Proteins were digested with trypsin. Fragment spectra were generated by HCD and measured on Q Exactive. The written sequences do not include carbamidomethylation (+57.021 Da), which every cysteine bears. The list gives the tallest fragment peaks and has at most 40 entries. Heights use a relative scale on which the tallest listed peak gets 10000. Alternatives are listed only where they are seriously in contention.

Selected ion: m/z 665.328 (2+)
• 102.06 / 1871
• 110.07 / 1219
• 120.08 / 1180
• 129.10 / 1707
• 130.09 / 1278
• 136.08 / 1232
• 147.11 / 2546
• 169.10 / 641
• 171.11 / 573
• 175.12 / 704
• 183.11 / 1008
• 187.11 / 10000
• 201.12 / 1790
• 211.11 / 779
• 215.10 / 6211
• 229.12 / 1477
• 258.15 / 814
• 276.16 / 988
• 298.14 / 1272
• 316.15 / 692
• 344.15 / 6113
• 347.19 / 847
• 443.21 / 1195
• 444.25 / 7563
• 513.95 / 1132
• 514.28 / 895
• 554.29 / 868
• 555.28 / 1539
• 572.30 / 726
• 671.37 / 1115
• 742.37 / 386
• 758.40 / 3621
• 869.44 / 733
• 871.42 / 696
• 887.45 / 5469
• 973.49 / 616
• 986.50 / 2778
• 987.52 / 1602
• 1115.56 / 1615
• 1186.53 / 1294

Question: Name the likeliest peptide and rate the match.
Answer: DVEVESVQPAEK [99%]

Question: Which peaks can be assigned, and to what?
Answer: 147.11 = y1; 276.16 = y2; 347.19 = y3; 444.25 = y4; 572.30 = y5; 671.37 = y6; 758.40 = y7; 887.45 = y8; 1115.56 = y10; 215.10 = b2; 344.15 = b3; 443.21 = b4; 129.10 = y1-H2O; 130.09 = y1-NH3; 258.15 = y2-H2O; 554.29 = y5-H2O; 555.28 = y5-NH3; 869.44 = y8-H2O; 187.11 = a2; 316.15 = a3; 169.10 = int(PA); 201.12 = int(VE-CO); 211.11 = int(VE-H2O); 229.12 = int(VE); 298.14 = int(PAE); 102.06 = E immonium

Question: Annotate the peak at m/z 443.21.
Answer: You are looking at b4 at m/z 443.21, which corresponds to the first 4 residues (DVEV), charge 1+.